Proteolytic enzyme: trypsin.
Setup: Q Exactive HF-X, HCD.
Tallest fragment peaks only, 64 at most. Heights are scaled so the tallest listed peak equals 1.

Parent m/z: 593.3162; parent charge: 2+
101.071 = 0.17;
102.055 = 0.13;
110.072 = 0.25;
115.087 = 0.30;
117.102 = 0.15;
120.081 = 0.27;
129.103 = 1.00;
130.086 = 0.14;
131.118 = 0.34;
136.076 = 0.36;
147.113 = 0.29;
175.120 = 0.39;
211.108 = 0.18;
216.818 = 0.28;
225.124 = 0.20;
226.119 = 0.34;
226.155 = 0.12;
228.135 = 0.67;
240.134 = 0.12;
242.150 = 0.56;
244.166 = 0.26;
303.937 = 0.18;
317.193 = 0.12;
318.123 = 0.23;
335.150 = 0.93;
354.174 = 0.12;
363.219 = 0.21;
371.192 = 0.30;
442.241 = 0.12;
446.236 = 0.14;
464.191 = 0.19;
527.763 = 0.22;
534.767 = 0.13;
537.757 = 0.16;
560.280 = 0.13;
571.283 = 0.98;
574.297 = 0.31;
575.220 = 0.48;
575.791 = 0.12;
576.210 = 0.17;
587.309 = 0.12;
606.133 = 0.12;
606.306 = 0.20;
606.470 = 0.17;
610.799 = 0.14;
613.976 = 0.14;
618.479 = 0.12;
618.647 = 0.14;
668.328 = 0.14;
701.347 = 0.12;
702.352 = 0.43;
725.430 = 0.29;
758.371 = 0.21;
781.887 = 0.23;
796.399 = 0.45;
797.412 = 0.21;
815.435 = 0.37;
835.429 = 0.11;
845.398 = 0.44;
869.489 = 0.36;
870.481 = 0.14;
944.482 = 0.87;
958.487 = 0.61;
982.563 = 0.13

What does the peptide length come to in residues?
The peptide has 10 residues.

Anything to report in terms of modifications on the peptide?
Negative.

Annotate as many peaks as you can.
175.120 (y1) | 317.193 (y3) | 446.236 (y4) | 574.297 (y5) | 702.352 (y6) | 815.435 (y7) | 944.482 (y8) | 242.150 (b2) | 371.192 (b3) | 527.763 (y9-H2O^2) | 225.124 (b2-NH3) | 101.071 (imm. Q) | 102.055 (imm. E)

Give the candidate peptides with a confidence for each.
LQELQQEAAR, 0.99
Looks chimeric with: RGDLEPQLGSPQQKPK (3+, m/z 593.33): 147.113 (y1) | 244.166 (y2) | 442.241 (b4) | 571.283 (b5) | 725.430 (y6) | 796.399 (b7) | 869.489 (y8) | 982.563 (y9)